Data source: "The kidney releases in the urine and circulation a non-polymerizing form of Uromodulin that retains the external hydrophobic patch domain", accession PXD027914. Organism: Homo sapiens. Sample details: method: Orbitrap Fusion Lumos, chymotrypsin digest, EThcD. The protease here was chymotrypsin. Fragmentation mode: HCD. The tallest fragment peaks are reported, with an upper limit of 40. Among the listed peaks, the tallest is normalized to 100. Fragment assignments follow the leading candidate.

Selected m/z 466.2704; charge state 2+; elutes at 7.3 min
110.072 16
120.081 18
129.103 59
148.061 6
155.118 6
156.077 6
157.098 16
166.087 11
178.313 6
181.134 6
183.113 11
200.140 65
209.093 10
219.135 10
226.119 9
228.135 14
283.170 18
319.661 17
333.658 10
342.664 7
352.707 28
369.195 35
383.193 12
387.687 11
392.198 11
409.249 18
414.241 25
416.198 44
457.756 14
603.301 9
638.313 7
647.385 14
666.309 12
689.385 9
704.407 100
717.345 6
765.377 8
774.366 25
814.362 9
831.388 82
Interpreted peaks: a2+ (200.140) | y2+ (219.135) | b2+ (228.135) | y7++ (352.707) | y8++ (409.249) | prec-NH3++ (457.756) | y6+ (647.385) | y7+ (704.407)
Possible peptides:
  NLGGSKRIS - high
Share of listed intensity explained: 33%; Cleavages seen: 4 of 8; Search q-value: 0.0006; Protein: Keratin, type II cytoskeletal 5 (KRT5, P13647); Residues: 67-75; Protein's organism: Homo sapiens; Measured neutral mass: 930.526 Da; Termini: one end was not made by the enzyme